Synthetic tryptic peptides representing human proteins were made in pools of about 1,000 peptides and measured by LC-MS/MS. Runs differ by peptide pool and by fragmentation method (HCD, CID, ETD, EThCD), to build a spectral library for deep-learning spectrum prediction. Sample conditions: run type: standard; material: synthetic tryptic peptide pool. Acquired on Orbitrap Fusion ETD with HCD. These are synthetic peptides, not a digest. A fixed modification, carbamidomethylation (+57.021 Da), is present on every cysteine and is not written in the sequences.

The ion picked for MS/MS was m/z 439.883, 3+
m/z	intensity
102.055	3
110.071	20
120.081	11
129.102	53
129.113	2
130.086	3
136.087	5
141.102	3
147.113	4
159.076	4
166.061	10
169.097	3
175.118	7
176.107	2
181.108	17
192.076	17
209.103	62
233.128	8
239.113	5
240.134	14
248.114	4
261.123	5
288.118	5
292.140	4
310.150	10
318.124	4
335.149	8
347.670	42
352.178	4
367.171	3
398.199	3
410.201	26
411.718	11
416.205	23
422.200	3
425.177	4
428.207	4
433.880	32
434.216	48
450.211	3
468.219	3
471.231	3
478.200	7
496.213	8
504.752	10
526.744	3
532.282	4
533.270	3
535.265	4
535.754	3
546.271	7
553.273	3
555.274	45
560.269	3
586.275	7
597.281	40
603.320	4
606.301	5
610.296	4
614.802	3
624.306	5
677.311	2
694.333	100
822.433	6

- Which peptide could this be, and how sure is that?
  AHTGEKPYVCR - almost certain

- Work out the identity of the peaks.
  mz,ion
694.333,y5
209.103,b2
434.216,y3
555.274,y9++
347.670,y5++
597.281,y4
433.880,precursor-H2O+++
416.205,y3-H2O
110.071,imm. H
181.108,a2
411.718,y6++
504.752,y8++
310.150,b3
496.213,b5
233.128,PY-CO internal
335.149,y2
546.271,y9-H2O++
175.118,y1
478.200,b5-H2O
822.433,y6
261.123,PY internal
288.118,TGE internal
624.306,b6
239.113,HT internal
606.301,b6-H2O
352.178,b7-H2O++
159.076,TG internal
318.124,y2-NH3
425.177,HTGE internal
292.140,b3-H2O
468.219,a5
102.055,imm. E
367.171,b4
614.802,y10-H2O++
677.311,y5-NH3
129.113,imm. R

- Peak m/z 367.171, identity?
  The peak at m/z 367.171 is assigned to b4, which represents the first 4 residues (AHTG), charge 1+.